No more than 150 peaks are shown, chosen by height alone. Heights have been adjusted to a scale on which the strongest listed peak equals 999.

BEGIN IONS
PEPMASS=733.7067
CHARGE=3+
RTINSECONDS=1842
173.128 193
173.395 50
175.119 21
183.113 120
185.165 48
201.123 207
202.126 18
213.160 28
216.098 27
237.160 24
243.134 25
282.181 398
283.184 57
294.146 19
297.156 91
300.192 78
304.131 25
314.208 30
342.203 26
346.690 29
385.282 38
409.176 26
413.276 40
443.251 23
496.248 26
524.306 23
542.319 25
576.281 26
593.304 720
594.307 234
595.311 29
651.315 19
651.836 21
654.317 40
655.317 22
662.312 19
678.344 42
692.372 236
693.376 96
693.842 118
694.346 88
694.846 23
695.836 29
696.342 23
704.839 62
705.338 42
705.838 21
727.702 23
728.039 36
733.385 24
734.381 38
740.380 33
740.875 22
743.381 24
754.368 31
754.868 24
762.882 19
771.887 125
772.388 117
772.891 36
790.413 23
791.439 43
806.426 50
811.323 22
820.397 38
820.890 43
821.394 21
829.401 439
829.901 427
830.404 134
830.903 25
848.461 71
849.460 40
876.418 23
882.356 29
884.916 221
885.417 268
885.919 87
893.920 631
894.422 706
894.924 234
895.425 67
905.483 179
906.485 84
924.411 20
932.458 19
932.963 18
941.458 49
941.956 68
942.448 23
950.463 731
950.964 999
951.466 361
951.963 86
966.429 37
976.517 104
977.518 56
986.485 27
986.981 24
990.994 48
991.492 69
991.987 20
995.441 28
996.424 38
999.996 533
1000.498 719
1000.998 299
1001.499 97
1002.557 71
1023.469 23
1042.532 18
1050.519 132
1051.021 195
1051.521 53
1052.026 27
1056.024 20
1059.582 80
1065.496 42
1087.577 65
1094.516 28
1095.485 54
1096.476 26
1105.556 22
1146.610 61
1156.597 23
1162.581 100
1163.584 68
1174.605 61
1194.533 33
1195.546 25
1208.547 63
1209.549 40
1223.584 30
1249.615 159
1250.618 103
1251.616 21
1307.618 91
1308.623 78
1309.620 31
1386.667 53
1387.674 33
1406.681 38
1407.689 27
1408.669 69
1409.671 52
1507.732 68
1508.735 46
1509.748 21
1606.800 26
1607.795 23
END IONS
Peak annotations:
| m/z | ion |
|---|---|
| 175.119 | y1 +R |
| 496.248 | y4 +SSF |
| 593.304 | y5 +P |
| 297.156 | y5++ |
| 692.372 | y6 +V |
| 346.690 | y6++ |
| 791.439 | y7 +V |
| 848.461 | y8 +G |
| 905.483 | y9 +G |
| 976.517 | y10 +A |
| 1105.556 | y11 +E |
| 1162.581 | y12 +G |
| 1249.615 | y13 +S |
| 1386.667 | y14 +H |
| 693.842 | y14++ |
| 743.381 | y15++ +V |
| 771.887 | y16++ +G |
| 829.401 | y17++ +N[+0.9840] |
| 893.920 | y18++ +E |
| 950.463 | y19++ +L |
| 999.996 | y20++ +V |
| 1050.519 | y21++ +T |
| 201.123 | b2 +VT |
| 300.192 | b3 +V |
| 413.276 | b4 +L |
| 542.319 | b5 +E |
| 1223.584 | b12 |
| 1408.669 | b15 +AGG |
| 704.839 | b15++ |
| 1507.732 | b16 +V |
| 754.368 | b16++ |
| 1606.800 | b17 +V |
| 576.281 | y5-NH3 |
| 762.882 | y16-H2O++ |
| 820.397 | y17-H2O++ |
| 820.890 | y17-NH3++ |
| 884.916 | y18-H2O++ |
| 941.458 | y19-H2O++ |
| 941.956 | y19-NH3++ |
| 990.994 | y20-H2O++ |
| 991.492 | y20-NH3++ |
| 183.113 | b2-H2O |
| 282.181 | b3-H2O |
| 524.306 | b5-H2O |
| 695.836 | b15-H2O++ |
| 173.128 | a2 |
| 385.282 | a4 |
| 727.702 | p-H2O+++ |
| 185.165 | internal VL-CO |
| 213.160 | internal VL |
| 243.134 | internal LE |
| 314.208 | internal TVL |
| 342.203 | internal VLE |
| 443.251 | internal TVLE |
| 202.126 | b2 iso1 |
| 283.184 | b3-H2O iso1 |
| 594.307 | y5 iso1 |
| 595.311 | y5 iso2 |
| 693.376 | y6 iso1 |
| 694.346 | y14++ iso1 |
| 694.846 | y14++ iso2 |
| 696.342 | b15-H2O++ iso1 |
| 705.338 | b15++ iso1 |
| 705.838 | b15++ iso2 |
| 728.039 | p-H2O+++ iso1 |
| 754.868 | b16++ iso1 |
| 772.388 | y16++ iso1 |
| 772.891 | y16++ iso2 |
| 821.394 | y17-NH3++ iso1 |
| 829.901 | y17++ iso1 |
| 830.404 | y17++ iso2 |
| 830.903 | y17++ iso3 |
| 849.460 | y8 iso1 |
| 885.417 | y18-H2O++ iso1 |
| 885.919 | y18-H2O++ iso2 |
| 894.422 | y18++ iso1 |
| 894.924 | y18++ iso2 |
| 895.425 | y18++ iso3 |
| 906.485 | y9 iso1 |
| 950.964 | y19++ iso1 |
| 951.466 | y19++ iso2 |
| 951.963 | y19++ iso3 |
| 977.518 | y10 iso1 |
| 991.987 | y20-NH3++ iso1 |
| 1000.498 | y20++ iso1 |
| 1000.998 | y20++ iso2 |
| 1001.499 | y20++ iso3 |
| 1051.021 | y21++ iso1 |
| 1051.521 | y21++ iso2 |
| 1052.026 | y21++ iso3 |
| 1163.584 | y12 iso1 |
| 1250.618 | y13 iso1 |
| 1251.616 | y13 iso2 |
| 1387.674 | y14 iso1 |
| 1409.671 | b15 iso1 |
| 1508.735 | b16 iso1 |
| 1509.748 | b16 iso2 |
| 1607.795 | b17 iso1 |
Top hit: VTVLEN[+0.9840]GVHSGEAGGVVPSSFR - 0.99
Explained intensity: 88%
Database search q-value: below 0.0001
Source protein: Peptidase M20 dimerisation domain-containing protein (FEAC_27960, A0A0D8FQP2)
Protein positions: 215-236
Residues whose order the peaks leave open: S19-F21

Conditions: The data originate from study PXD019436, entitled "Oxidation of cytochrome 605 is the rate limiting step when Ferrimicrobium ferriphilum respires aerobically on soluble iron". Derived from Ferrimicrobium acidiphilum DSM 19497. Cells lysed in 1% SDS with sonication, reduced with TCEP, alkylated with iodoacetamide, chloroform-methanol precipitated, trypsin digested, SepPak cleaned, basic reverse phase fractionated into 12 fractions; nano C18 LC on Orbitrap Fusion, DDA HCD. The proteins had been digested by trypsin. Fragmentation by HCD; spectra measured on Orbitrap Fusion.